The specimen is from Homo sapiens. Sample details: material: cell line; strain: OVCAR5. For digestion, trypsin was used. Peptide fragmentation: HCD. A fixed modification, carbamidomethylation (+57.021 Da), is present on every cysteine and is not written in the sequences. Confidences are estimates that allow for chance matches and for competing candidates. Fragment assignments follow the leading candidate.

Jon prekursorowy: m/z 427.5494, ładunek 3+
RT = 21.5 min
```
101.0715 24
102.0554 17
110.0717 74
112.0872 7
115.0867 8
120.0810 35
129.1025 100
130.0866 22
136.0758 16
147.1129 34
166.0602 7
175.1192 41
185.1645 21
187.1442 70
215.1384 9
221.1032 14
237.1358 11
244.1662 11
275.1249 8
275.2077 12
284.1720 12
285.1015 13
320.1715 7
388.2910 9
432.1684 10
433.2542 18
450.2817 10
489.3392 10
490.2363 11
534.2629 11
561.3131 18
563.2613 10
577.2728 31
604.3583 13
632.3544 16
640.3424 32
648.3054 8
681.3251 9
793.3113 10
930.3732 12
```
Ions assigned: y1 at 175.1192, y5 at 577.2728, immonium Q at 101.0715, b3 at 433.2542, b4 at 561.3131, immonium Y at 136.0758, b5 at 632.3544, a5 at 604.3583, y4 at 490.2363, y6 at 648.3054, b2 at 320.1715, immonium R-NH3 at 112.0872
Rank 1: RYLQAASNNSR picked at isotope +1
Confidence: 80%
Competing matches: RYLQ[+0.9840]AASNNSR - 10%; M[+15.9949]HFESGSTLKK - 10%
Organism: Homo sapiens
Observed mass: 1279.626 Da (M+1 peak)